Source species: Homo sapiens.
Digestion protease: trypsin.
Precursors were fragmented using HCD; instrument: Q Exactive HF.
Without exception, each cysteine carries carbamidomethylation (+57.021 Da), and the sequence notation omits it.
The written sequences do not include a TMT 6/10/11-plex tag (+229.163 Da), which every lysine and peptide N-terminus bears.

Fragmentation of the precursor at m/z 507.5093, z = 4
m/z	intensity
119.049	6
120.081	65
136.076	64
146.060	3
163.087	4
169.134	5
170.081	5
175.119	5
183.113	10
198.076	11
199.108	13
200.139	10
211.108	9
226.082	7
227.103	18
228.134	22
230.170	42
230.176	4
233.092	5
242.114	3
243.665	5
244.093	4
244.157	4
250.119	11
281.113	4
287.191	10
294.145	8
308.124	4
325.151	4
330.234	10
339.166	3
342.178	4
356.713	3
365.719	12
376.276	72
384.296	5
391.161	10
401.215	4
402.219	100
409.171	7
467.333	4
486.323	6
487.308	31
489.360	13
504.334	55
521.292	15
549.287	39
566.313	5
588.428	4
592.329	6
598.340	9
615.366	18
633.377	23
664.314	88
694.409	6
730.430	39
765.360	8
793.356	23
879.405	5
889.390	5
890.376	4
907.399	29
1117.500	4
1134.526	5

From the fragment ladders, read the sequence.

A neutral mass of 2026.008 Da follows from the precursor at m/z 507.5093 with charge 4+.

y fragments, read from the C-terminus, starting with one water and one proton (19.018):
y1 376.276: +357.258 = K(+229.16)
y2 504.334: +128.058 = Q
y3 633.377: +129.043 = E
y4 730.430: +97.053 = P
What is left from the last y ion to MH+: 1296.59 = unidentified residues

Starting from a proton (1.007), the b series reads from the N-terminus:
b1 287.191: +286.184 = G with the terminal +229.16
b2 402.219: +115.028 = D
b3 549.287: +147.068 = F
b4 664.314: +115.027 = D
b5 793.356: +129.042 = E
b6 907.399: +114.043 = N
b8 1134.526: +227.127 = possibly A + R, or L/I + N, or Q + V (order not shown)

Given the precursor mass, the b ion at 1134.526 and the y ion at 730.430 break bonds that are 163.07 apart: Y

These singly charged ions give only part of the sequence: GDFDEN[gap 227.127]YPEQK.

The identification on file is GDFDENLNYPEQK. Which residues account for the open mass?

The gap of 227.127 is LN, calculated 227.127.
The whole peptide comes to 2026.005 Da, against 2026.008 measured.

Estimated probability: 0.99
Fragment assignments:
120.081 → immonium F
136.076 → immonium Y
199.108 → int PE-28
200.139 → int NL-28
226.082 → int EN-18
227.103 → int PE
228.134 → int NL
230.170 → whole tag
244.093 → int EN
244.157 → y_2-17^2+
287.191 → b_1
342.178 → int NLN
356.713 → y_4-18^2+
365.719 → y_4^2+
376.276 → y_1
402.219 → b_2
486.323 → y_2-18
487.308 → y_2-17
504.334 → y_2
521.292 → a_3
549.287 → b_3
615.366 → y_3-18
633.377 → y_3
664.314 → b_4
730.430 → y_4
765.360 → a_5
793.356 → b_5
879.405 → a_6
889.390 → b_6-18
890.376 → b_6-17
907.399 → b_6
1117.500 → b_8-17
1134.526 → b_8